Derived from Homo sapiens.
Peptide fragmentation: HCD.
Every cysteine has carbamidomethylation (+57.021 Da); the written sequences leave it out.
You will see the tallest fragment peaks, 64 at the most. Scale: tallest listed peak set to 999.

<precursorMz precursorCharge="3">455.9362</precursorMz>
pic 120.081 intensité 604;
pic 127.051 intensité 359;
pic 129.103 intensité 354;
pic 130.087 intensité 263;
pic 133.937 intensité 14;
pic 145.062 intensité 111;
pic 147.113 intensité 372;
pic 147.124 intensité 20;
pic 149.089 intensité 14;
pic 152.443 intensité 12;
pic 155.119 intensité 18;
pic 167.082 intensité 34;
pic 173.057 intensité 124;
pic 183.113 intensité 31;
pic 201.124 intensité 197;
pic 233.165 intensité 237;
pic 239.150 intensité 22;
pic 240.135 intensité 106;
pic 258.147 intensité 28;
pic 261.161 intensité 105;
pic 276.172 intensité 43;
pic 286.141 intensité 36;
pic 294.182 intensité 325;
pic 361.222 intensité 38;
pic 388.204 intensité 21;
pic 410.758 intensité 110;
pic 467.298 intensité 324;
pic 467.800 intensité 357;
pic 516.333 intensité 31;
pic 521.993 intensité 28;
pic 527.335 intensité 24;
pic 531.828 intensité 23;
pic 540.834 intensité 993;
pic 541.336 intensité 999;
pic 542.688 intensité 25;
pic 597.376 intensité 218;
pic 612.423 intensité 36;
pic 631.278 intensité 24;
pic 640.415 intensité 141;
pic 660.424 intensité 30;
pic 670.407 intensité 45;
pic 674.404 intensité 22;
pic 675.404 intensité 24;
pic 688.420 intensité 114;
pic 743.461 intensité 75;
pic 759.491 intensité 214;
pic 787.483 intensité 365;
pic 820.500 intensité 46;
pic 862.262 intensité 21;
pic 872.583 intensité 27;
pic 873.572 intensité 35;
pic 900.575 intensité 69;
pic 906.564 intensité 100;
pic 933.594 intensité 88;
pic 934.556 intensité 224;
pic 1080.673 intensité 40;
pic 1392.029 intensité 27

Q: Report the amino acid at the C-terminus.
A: Lysine (K)

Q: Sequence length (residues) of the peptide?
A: Residues: 11.

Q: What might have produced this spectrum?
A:
1. [+43.0058]-Q[+0.9840]LFLKAQAKFK (0.99)

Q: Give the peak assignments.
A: 147.113 (y(1)), 294.182 (y(2)), 820.500 (y(7)), 410.758 (y(7)²⁺), 933.594 (y(8)), 467.298 (y(8)²⁺), 1080.673 (y(9)), 540.834 (y(9)²⁺), 597.376 (y(10)²⁺), 173.057 (b(1)), 286.141 (b(2)), 129.103 (y(1)-H2O), 130.087 (y(1)-NH3), 276.172 (y(2)-H2O), 145.062 (a(1)), 258.147 (a(2)), 233.165 (int(LF-CO)), 261.161 (int(LF)), 120.081 (immonium F), 467.800 (y(8)²⁺ isotope), 541.336 (y(9)²⁺ isotope)

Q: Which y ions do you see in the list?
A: y1, y2, y7, y8, y9 and y10.

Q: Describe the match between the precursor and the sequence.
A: The calculated m/z equals 455.9345; accordingly, the error equals +3.8 ppm.

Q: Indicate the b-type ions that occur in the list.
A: b1 and b2.

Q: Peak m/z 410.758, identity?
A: Ion y(7)²⁺ is the peak at m/z 410.758: the last 7 residues (KAQAKFK), charge 2+.